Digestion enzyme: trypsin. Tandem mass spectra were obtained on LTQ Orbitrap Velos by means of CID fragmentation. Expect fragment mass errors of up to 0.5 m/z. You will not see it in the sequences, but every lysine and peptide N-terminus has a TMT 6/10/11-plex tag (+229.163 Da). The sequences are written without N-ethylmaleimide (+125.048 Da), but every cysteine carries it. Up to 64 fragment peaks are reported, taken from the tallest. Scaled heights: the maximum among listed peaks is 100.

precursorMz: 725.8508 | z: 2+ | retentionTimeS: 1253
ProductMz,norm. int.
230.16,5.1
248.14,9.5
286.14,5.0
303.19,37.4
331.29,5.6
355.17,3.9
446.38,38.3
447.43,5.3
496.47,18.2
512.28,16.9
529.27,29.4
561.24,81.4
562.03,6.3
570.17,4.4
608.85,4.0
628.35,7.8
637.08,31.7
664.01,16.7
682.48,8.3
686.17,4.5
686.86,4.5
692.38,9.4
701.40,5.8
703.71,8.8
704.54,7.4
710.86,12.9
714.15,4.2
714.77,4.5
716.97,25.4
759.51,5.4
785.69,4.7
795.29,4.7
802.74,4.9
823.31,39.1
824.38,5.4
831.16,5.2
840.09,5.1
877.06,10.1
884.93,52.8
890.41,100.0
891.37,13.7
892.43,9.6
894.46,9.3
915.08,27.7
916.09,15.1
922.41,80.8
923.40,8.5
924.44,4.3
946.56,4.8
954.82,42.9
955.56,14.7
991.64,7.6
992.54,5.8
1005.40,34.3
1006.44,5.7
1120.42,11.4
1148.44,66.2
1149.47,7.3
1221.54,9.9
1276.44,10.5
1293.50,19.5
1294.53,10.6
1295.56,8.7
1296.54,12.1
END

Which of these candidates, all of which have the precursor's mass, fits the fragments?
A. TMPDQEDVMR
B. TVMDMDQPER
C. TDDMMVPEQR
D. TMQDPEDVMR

It is C, TDDMMVPEQR. The b and y ion matches total 7 for A, 7 for B, 15 for C and 5 for D.

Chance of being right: 99%
Ions assigned: y2-NH3 (286.14), y2 or a1 (303.19), b1 (331.29), y4-NH3 (512.28), y4 (529.27), b3 (561.24), y5 (628.35), b4 (692.38), precursor-H2O^2+ (716.97), a5 (795.29), b5 (823.31), b5 13C (824.38), y7 (890.41), y7 13C (891.37), b6 (922.41), b6 13C (923.40), y8 (1005.40), y8 13C (1006.44), y9 (1120.42), b8 (1148.44), b8 13C (1149.47), b9 (1276.44)